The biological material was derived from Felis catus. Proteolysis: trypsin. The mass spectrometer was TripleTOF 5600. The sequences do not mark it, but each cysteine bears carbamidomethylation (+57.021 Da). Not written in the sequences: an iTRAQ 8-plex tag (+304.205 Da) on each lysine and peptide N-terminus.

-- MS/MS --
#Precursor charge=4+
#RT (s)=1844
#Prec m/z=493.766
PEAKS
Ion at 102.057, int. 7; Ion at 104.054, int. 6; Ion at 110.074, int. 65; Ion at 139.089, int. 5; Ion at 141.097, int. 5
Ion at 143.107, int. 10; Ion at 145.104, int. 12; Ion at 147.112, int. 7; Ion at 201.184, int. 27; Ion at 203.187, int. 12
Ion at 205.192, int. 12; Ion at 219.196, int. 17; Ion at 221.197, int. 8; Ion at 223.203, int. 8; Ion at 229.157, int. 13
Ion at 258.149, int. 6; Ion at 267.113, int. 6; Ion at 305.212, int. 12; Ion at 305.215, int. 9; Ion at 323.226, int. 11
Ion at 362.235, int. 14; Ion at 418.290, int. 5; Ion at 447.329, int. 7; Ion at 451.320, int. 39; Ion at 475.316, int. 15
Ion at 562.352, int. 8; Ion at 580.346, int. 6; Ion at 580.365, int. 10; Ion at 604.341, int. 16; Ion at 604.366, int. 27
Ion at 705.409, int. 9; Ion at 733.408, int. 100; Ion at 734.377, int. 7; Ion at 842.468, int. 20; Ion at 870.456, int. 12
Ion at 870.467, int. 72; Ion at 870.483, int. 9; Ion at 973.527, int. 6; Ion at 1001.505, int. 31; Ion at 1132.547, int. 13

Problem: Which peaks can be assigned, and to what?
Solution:
mz,ion
102.057,imm. E
104.054,imm. M
110.074,imm. H
305.212,cleaved tag
362.235,b1
447.329,a2
451.320,y1
475.316,b2
562.352,y2-H2O
580.365,y2
604.366,b3
705.409,a4
733.408,b4
842.468,a5
870.467,b5
1001.505,b6
1132.547,b7

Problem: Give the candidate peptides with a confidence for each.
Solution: GLEEHMMFLEK
Chance of being right: 99%

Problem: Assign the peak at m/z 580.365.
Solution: The ion y2 gives the peak at m/z 580.365; it corresponds to the last 2 residues (EK), charge 1+.

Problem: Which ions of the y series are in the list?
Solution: y1 and y2.

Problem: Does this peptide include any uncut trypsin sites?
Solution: Zero missed sites.